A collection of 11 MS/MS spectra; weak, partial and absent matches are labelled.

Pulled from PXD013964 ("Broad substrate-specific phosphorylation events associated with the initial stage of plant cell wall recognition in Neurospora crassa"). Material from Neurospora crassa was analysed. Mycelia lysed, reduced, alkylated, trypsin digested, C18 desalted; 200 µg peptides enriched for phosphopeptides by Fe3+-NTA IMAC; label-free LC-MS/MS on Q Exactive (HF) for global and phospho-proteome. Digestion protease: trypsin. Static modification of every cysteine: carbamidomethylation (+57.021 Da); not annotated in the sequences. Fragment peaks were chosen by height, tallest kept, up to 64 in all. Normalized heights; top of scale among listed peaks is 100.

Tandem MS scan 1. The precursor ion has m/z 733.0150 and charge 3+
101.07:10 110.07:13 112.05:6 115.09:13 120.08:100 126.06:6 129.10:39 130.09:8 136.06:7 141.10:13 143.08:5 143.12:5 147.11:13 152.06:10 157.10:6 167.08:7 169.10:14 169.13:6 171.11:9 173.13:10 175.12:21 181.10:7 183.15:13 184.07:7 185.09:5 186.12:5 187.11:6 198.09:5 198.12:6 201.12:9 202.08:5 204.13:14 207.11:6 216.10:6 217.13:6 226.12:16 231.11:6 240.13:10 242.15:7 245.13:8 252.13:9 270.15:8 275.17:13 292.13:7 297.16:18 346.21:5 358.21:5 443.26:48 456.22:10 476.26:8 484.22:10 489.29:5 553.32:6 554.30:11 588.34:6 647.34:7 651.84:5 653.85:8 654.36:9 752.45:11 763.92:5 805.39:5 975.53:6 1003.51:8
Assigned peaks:
120.08,immonium F
443.26,y5+
129.10,y1-H2O+
297.16,internal-QPA
204.13,y2+
147.11,y1+
275.17,y3+
554.30,y6-NH3+
101.07,a1+
240.13,internal-PAA
130.09,y1-NH3+
292.13,internal-FSG
975.53,y10+
187.11,y2-NH3+
186.12,y2-H2O+
346.21,y4+
First choice: QFGS(+79.97)VSSVNSFSGFLQPAAGK picked at isotope +2 (weak, 40%) or QFGSVS(+79.97)SVNSFSGFLQPAAGK picked at isotope +2 (very weak, 20%) or QFGSVSS(+79.97)VNSFSGFLQPAAGK picked at isotope +2 (very weak, 20%) or QFGSVSSVNS(+79.97)FSGFLQPAAGK picked at isotope +2 (very weak, 10%)
Localization is not certain.

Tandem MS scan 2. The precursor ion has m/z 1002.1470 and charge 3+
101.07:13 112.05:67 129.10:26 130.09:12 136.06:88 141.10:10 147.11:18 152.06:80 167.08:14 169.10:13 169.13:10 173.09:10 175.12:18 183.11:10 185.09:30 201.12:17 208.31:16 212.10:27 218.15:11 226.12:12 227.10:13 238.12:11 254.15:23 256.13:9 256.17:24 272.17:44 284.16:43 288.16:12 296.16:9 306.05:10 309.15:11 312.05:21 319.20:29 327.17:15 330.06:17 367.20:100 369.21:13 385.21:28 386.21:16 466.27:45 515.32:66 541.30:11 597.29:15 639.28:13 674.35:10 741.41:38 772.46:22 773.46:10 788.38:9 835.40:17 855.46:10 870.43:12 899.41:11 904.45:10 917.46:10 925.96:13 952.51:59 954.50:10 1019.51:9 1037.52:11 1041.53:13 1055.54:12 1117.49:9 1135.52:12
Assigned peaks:
515.32,y5+
952.51,y9+
741.41,y7+
319.20,y3+
129.10,y1-H2O+
147.11,y1+
201.12,y2-NH3+
597.29,internal-PPTTAE
327.17,internal-PTQ
369.21,internal-PVTA
101.07,immonium Q
639.28,b5+
925.96,y18++
1055.54,b10-H3PO4+
130.09,y1-NH3+
541.30,b5-H3PO4+
309.15,internal-PNP
218.15,y2+
855.46,y8+
954.50,b9-H3PO4+
296.16,internal-TPP
First choice: KLS(+79.97)TEPTQSTPPTTAESSQPNPEPVTAK picked at isotope +1 (weak, 60%) or KLST(+79.97)EPTQSTPPTTAESSQPNPEPVTAK picked at isotope +1 (very weak, 25%) or anything else (very weak, 15%)
Localization is not certain.

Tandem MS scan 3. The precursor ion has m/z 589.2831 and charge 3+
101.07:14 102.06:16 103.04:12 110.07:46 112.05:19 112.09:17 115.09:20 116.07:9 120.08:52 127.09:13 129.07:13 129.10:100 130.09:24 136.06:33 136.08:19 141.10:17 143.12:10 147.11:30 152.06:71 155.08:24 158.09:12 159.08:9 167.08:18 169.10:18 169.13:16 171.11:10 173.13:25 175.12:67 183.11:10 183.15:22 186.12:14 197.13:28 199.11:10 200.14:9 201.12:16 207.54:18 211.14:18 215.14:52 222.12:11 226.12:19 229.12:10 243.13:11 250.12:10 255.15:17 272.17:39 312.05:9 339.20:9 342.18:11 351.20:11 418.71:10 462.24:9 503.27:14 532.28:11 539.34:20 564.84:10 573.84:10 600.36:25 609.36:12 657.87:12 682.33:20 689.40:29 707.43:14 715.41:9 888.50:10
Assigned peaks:
129.10,y1-H2O+
120.08,immonium F
147.11,y1+
689.40,y6+
130.09,y1-NH3+
682.33,b7-H3PO4+
112.09,immonium R-NH3
101.07,immonium Q
351.20,y3+
418.71,b9-H3PO4++
888.50,y9+
462.24,y4-NH3+
First choice: S(+79.97)QSRSPGPGAAPLQGFK picked at isotope +1 (weak, 45%) or SQSRS(+79.97)PGPGAAPLQGFK picked at isotope +1 (very weak, 30%) or SQS(+79.97)RSPGPGAAPLQGFK picked at isotope +1 (very weak, 10%) or anything else (very weak, 15%)
Localization is not certain.

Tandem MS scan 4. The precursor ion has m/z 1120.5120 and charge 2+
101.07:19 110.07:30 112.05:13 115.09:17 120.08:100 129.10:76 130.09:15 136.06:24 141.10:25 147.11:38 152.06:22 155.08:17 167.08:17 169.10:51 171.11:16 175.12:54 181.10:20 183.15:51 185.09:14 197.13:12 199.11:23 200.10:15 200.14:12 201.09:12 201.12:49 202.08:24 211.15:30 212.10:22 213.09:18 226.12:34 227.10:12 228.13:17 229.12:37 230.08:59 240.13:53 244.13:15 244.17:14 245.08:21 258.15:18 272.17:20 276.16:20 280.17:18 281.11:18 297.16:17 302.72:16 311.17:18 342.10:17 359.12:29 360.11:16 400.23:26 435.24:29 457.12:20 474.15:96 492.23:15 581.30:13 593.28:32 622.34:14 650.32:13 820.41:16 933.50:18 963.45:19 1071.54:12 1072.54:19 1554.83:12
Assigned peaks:
474.15,b4+
129.10,y1-H2O+
230.08,b2+
147.11,y1+
593.28,y5+
359.12,b3+
202.08,a2+
457.12,b4-NH3+
276.16,y2+
933.50,y8+
258.15,y2-H2O+
342.10,b3-NH3+
360.11,internal-DED
820.41,y7+
492.23,y4+
130.09,y1-NH3+
1554.83,y15-H3PO4+
First choice: NDEDIPISAGT(+79.97)ILNITTDEK picked at isotope +1 (weak, 50%) or NDEDIPIS(+79.97)AGTILNITTDEK picked at isotope +1 (weak, 40%)
Localization is not certain.

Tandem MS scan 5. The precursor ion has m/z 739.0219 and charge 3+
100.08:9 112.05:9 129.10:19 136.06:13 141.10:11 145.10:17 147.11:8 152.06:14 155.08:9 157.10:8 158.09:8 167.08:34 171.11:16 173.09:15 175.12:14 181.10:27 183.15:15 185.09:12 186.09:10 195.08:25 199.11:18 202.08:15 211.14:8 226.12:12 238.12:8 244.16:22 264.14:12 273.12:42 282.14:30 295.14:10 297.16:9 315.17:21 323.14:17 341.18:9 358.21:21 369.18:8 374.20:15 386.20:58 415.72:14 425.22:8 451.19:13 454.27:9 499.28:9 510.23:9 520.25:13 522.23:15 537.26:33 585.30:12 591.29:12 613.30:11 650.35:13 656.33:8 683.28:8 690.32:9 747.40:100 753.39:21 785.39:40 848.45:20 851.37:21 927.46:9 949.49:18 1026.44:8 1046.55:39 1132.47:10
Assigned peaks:
747.40,y7+
273.12,internal-NTG
785.39,b8-H3PO4+
1046.55,y10+
537.26,y5+
848.45,y8+
949.49,y9+
145.10,a2+
173.09,b2+
374.20,y7++
175.12,y1+
415.72,y8-H2O++
650.35,y6+
155.08,b2-H2O+
158.09,y1-NH3+
First choice: ATNTGRTT(+79.97)PSTPTTPLSSTSR picked at isotope +1 (weak, 50%) or ATNTGRT(+79.97)TPSTPTTPLSSTSR picked at isotope +1 (very weak, 10%) or ATNTGRTTPST(+79.97)PTTPLSSTSR picked at isotope +1 (very weak, 10%) or ATNT(+79.97)GRTTPSTPTTPLSSTSR picked at isotope +1 (very weak, 5%) or anything else (very weak, 25%)
Localization is not certain.

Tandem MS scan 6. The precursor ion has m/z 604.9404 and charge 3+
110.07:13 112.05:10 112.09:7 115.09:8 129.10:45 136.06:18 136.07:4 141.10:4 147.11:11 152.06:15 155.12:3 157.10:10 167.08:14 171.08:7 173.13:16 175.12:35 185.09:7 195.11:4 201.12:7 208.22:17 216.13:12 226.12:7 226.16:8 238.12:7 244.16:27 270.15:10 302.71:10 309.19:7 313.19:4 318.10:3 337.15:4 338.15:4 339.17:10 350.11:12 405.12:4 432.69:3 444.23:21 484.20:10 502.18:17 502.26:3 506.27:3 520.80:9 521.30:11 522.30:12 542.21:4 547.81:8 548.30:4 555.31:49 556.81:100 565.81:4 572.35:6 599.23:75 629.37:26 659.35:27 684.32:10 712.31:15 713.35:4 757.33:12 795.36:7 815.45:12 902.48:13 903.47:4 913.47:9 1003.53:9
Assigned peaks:
599.23,b6+
129.10,y1-H2O+
659.35,y6-H3PO4+
244.16,y2+
444.23,y4-H3PO4+
502.18,internal-PSSDD
712.31,b7+
902.48,y9-H3PO4+
815.45,y8-H3PO4+
757.33,y6+
147.11,y1+
157.10,y3-H3PO4++
684.32,a7+
484.20,b5+
1003.53,y10-H3PO4+
226.16,y2-H2O+
795.36,b8-H2O+
195.11,b2+
405.12,internal-SSDD
313.19,y3-H3PO4+
542.21,y4+
318.10,internal-SDD
First choice: PPSSDDITSGVSKMS(+79.97)PK (very strong, 99%)
Share of listed intensity explained: 40%

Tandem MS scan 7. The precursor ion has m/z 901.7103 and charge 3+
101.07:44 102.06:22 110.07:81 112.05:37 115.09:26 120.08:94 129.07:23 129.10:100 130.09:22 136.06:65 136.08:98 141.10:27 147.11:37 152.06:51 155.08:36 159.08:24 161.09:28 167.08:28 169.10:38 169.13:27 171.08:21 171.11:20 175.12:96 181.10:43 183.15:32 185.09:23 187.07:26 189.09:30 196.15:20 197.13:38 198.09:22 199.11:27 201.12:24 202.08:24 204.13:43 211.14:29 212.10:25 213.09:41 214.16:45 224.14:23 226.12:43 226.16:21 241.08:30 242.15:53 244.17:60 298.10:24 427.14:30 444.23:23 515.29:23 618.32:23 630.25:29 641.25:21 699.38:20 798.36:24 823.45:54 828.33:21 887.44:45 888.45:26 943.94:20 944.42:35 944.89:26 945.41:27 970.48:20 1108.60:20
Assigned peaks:
129.10,y1-H2O+
136.08,immonium Y
120.08,immonium F
101.07,immonium Q
204.13,y2+
147.11,y1+
189.09,b2+
161.09,a2+
798.36,y7+
130.09,y1-NH3+
102.06,immonium E
171.08,b2-H2O+
943.94,y16++
First choice: TSNSMNT(+79.97)PNSERNPFFSEYSQGK picked at isotope +1 (very weak, 30%) or TSNS(+79.97)MNTPNSERNPFFSEYSQGK picked at isotope +1 (very weak, 25%) or anything else (weak, 45%)
Localization is not certain.

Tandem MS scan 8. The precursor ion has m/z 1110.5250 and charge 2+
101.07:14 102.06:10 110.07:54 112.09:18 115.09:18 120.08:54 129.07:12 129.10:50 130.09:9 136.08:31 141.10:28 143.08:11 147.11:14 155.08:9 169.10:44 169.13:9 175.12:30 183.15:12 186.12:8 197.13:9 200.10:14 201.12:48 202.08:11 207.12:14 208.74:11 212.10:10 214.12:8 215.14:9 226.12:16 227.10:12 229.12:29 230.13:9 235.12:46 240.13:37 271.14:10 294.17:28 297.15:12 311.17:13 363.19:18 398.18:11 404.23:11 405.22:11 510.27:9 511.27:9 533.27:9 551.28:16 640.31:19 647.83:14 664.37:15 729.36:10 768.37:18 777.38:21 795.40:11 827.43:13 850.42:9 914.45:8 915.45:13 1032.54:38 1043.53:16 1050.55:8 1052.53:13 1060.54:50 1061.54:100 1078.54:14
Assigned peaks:
1061.54,y8+
120.08,immonium F
110.07,immonium H
129.10,y1-H2O+
1060.54,b10-H3PO4+
235.12,internal-PH
136.08,immonium Y
294.17,b2+
777.38,b7-H2O+
640.31,internal-PHYLE
112.09,immonium R-NH3
363.19,b3-H2O+
768.37,internal-PHYLEQ
1043.53,y8-H2O+
551.28,y4+
664.37,y5+
207.12,internal-PH-CO
647.83,b12-H3PO4++
101.07,immonium Q
147.11,y1+
827.43,y6+
398.18,internal-PHY
202.08,internal-SN
405.22,y3-NH3+
795.40,b7+
404.23,y3-H2O+
729.36,b13-H3PO4++
212.10,internal-NP
102.06,immonium E
533.27,y4-H2O+
511.27,internal-PHYL
197.13,internal-VP
130.09,y1-NH3+
169.13,internal-VP-CO
850.42,b15-H3PO4++
214.12,internal-NV
914.45,b16-H3PO4++
186.12,internal-NV-CO
First choice: RHSNVSNPS(+79.97)VPHYLEQFK picked at isotope +1 (weak, 45%) or RHS(+79.97)NVSNPSVPHYLEQFK picked at isotope +1 (very weak, 35%) or RHSNVS(+79.97)NPSVPHYLEQFK picked at isotope +1 (very weak, 15%)
Localization is not certain.

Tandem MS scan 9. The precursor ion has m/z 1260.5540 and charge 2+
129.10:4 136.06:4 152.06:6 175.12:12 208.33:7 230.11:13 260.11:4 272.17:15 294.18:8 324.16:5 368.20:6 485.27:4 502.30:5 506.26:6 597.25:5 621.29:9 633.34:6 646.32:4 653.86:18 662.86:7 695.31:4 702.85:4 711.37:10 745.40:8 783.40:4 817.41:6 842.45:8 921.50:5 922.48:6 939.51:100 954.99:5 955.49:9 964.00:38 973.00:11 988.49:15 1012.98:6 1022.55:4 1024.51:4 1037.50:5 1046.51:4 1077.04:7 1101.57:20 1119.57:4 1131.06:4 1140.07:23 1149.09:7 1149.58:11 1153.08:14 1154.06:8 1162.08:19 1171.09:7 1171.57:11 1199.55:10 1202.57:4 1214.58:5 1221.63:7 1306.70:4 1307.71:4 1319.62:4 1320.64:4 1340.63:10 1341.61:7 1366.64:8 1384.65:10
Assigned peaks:
939.51,y9+
964.00,y18-H3PO4++
653.86,y12-H3PO4++
175.12,y1+
711.37,y13-H3PO4++
621.29,internal-PPVPDD
842.45,y8+
745.40,y7+
294.18,internal-PPV
1077.04,y20-H3PO4++
1012.98,y18++
506.26,internal-PPVPD
817.41,y15-H3PO4++
922.48,y9-NH3+
324.16,internal-PEP
921.50,y9-H2O+
1307.71,y12-H3PO4+ M+1
1022.55,y10-H3PO4+
1306.70,y12-H3PO4+
702.85,y12++
First choice: TS(+79.97)PEPPVPDDQRT(+79.97)PPPPTFAGR picked at isotope +1 (moderate, 70%) or T(+79.97)SPEPPVPDDQRT(+79.97)PPPPTFAGR picked at isotope +1 (very weak, 20%)
Localization is not certain.

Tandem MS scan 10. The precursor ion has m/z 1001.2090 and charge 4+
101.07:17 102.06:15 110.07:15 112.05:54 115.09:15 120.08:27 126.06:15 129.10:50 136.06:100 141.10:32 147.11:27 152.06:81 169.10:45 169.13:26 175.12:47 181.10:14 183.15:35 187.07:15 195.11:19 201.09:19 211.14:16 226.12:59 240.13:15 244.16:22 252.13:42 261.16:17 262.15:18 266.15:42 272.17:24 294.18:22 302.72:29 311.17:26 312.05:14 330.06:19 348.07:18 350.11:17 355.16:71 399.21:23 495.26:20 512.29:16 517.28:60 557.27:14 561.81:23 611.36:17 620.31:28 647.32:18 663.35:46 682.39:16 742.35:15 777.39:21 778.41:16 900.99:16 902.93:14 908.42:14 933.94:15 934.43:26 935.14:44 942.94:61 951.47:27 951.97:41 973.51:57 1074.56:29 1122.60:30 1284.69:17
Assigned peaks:
973.51,y9+
129.10,y1-H2O+
663.35,y6+
1074.56,y10+
147.11,y1+
120.08,immonium F
777.39,y7+
495.26,y4+
261.16,y2+
101.07,immonium Q
1284.69,y12+
900.99,y18-H3PO4++
102.06,immonium E
742.35,b7+
557.27,b5+
First choice: SNQNLNAGVT(+79.97)PAADADQPQEPPAPAT(+79.97)PITPVNPASFNK picked at isotope +2 (moderate, 80%) or anything else (very weak, 20%)

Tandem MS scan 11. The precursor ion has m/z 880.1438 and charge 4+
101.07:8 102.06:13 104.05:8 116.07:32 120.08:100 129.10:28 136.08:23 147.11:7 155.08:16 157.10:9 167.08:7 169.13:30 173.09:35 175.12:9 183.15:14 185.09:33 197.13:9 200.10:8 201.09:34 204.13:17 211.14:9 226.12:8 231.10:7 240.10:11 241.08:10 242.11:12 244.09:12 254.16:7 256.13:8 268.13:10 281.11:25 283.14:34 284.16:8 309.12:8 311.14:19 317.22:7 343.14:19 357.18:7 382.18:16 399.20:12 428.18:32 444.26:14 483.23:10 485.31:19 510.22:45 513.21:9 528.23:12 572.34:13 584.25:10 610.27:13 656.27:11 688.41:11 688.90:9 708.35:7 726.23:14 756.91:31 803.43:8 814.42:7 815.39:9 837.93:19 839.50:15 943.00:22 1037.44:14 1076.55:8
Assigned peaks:
120.08,immonium F
283.14,a2+
185.09,y2-H3PO4+
116.07,y1+
428.18,internal-PSGGE
136.08,immonium Y
343.14,internal-PMN
311.14,b2+
382.18,b3+
102.06,immonium E
242.11,internal-PSG
244.09,internal-GGE
483.23,b4+
256.13,internal-TGP
284.16,internal-VPS
200.10,internal-GAA
104.05,immonium M
101.07,immonium Q
First choice: YFATTAAAQATGPLMGAATEAGNPVPSGGEPMNTS(+79.97)P picked at isotope +2 (weak, 50%) or YFATTAAAQATGPLMGAATEAGNPVPS(+79.97)GGEPMNTSP picked at isotope +2 (very weak, 5%) or anything else (weak, 45%)
Localization is not certain.